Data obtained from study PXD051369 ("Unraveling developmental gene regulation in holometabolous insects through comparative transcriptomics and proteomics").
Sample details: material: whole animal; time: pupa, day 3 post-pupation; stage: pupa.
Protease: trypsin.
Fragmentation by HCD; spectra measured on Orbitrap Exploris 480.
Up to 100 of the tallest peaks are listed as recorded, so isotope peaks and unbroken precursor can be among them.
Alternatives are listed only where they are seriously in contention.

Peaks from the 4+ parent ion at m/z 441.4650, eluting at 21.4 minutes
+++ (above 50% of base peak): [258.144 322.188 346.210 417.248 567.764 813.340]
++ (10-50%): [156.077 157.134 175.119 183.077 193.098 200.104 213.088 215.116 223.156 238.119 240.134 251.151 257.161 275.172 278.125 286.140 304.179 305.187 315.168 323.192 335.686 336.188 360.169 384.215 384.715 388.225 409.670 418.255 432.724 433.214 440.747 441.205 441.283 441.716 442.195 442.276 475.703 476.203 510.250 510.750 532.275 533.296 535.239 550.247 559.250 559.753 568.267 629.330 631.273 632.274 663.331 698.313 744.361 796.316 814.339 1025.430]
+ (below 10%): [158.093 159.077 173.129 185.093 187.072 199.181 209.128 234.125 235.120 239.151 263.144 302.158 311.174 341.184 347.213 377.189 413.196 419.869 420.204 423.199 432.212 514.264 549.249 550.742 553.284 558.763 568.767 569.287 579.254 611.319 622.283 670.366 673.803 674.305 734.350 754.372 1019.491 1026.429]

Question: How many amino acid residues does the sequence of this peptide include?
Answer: Its length is 16 residues.

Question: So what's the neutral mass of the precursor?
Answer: The value is 1761.831 Da, the product of (m/z − 1.00728) and 4.

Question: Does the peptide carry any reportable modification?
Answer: Modifications to report: none.

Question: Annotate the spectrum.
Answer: 322.19 -> b3; 567.76 -> b10 2+; 417.25 -> y4; 258.14 -> y2-NH3; 346.21 -> y3; 568.27 -> b10 2+ isotope; 257.16 -> y2-H2O; 304.18 -> b3-H2O; 510.25 -> b9 2+; 157.13 -> a2; 275.17 -> y2; 532.28 -> y5; 744.36 -> y7; 323.19 -> b3 isotope; 559.25 -> b10-NH3 2+; 698.31 -> internal PDKNQD; 510.75 -> b9 2+ isotope; 418.26 -> y4 isotope; 559.75 -> b10-NH3 2+ isotope; 629.33 -> y6; 315.17 -> y6 2+; 674.31 -> b12 2+ isotope; 568.77 -> b10 2+ 2nd isotope; 341.18 -> internal PDK; 611.32 -> y6-H2O; 673.80 -> b12 2+; 558.76 -> b10-H2O 2+; 347.21 -> y3 isotope; 514.26 -> y5-H2O; 302.16 -> b8 3+; 1019.49 -> b9; 209.13 -> y4 2+

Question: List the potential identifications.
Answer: ALHPDKNQDDPDAAQK (secure, 99%)

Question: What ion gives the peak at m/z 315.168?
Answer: The peak at m/z 315.168 is y6 2+: the last 6 residues (PDAAQK), charge 2+.

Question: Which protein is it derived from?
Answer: DnaJ-3 (100302617, C7AQZ1), residues 51 to 66.

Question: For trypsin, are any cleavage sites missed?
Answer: Missed cleavage count: 1; located after K6.